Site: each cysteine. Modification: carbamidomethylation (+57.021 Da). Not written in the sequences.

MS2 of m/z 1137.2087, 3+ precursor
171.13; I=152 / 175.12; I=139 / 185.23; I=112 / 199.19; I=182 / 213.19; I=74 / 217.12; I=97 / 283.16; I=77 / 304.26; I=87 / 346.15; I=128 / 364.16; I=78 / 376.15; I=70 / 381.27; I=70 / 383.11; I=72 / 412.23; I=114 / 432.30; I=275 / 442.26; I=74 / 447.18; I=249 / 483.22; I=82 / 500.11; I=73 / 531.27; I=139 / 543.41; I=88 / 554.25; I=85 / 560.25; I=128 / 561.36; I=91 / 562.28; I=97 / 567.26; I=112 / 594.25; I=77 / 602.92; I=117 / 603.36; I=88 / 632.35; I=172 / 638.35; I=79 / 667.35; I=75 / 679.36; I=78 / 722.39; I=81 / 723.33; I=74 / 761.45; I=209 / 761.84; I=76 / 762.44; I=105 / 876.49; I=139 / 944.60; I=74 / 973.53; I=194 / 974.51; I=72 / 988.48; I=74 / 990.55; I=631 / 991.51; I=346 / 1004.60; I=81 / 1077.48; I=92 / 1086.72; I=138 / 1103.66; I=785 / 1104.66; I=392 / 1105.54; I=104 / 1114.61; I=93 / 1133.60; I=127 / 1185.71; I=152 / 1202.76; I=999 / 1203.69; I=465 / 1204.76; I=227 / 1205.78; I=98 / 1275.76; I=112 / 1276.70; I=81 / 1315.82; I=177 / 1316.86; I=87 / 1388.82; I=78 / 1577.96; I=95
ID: VVFTDCPGQEAALLTDDDFIVLNDETVQER (high, 99%)
Modified residues: only the fixed ones | Molecular formula: C147H229N37O54S | Monoisotopic mass: 3408.6031 Da | Bonds covered: 20 of 29 | Precursor neutral mass: 3408.604 Da
Ion assignments: 1202.76 [y10] | 1103.66 [y9 or y19²⁺] | 990.55 [y8] | 991.51 [y8 iso1] | 432.30 [y3] | 447.18 [b4] | 761.45 [y6] | 973.53 [y8-NH3] | 199.19 [b2] | 1315.82 [y11] | 632.35 [y5] | 171.13 [a2] | 1185.71 [y10-NH3] | 876.49 [y7 or b8] | 175.12 [y1] | 531.27 [y4] | 1086.72 [y9-NH3] | 346.15 [b3] | 1133.60 [b10] | 602.92 [b11²⁺] | 1275.76 [b12] | 562.28 [b5] | 1577.96 [y13] | 1316.86 [y11 iso1] | 304.26 [y2] | 1276.70 [b12 iso1] | 1004.60 [b9] | 722.39 [b6] | 638.35 [b12²⁺] | 1388.82 [b13] | 381.27 [y6²⁺]

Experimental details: Protein cleavage by trypsin. For these spectra the fragmentation method was HCD. Fragment m/z values are accurate only to about 0.5.